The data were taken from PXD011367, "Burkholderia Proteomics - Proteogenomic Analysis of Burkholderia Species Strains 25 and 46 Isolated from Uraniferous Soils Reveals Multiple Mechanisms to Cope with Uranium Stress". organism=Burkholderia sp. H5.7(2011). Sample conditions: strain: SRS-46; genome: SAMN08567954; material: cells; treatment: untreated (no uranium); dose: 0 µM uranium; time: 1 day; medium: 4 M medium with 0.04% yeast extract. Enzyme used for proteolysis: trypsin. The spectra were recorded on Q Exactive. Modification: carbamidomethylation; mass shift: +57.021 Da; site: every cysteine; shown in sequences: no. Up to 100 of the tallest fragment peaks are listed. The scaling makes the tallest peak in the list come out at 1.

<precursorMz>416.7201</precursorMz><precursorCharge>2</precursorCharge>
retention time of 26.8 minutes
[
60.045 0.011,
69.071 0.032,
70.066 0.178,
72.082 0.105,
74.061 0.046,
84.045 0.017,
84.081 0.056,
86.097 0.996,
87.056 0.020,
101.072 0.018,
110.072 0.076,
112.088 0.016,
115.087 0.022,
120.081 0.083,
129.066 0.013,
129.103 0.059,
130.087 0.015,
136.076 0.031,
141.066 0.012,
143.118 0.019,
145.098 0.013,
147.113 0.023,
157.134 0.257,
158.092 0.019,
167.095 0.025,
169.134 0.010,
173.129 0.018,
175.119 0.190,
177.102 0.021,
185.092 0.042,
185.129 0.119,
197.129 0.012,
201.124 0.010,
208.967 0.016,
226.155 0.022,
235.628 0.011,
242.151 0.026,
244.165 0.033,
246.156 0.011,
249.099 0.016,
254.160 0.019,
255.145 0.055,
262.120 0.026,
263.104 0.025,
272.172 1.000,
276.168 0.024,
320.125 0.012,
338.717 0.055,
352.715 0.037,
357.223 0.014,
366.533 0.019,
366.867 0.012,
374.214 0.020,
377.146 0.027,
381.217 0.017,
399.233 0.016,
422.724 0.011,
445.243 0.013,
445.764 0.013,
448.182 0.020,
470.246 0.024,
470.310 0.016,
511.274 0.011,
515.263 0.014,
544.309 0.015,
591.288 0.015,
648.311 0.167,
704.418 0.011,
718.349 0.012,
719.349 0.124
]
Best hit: IAGGFDPR
P(correct): 98%
Modified residues: none
Molecular formula: C37H57N11O11
Calculated mass: 831.4239 Da
Precursor error: +2.1 ppm
Explained intensity: 74%
Observed mass: 831.426 Da
Stretches of unproven order: G4-D6
Labelled peaks: 175.119 is y1 | 272.172 is y2 | 591.288 is y5 | 648.311 is y6 | 719.349 is y7 | 185.129 is b2 | 242.151 is b3 | 158.092 is y1-NH3 | 254.160 is y2-H2O | 255.145 is y2-NH3 | 157.134 is a2 | 101.072 is internal AG-CO | 129.066 is internal AG | 262.120 is internal GGF | 263.104 is internal FD | 320.125 is internal GFD | 377.146 is internal GGFD | 70.066 is immonium P | 86.097 is immonium L/I | 112.088 is immonium R-NH3 | 120.081 is immonium F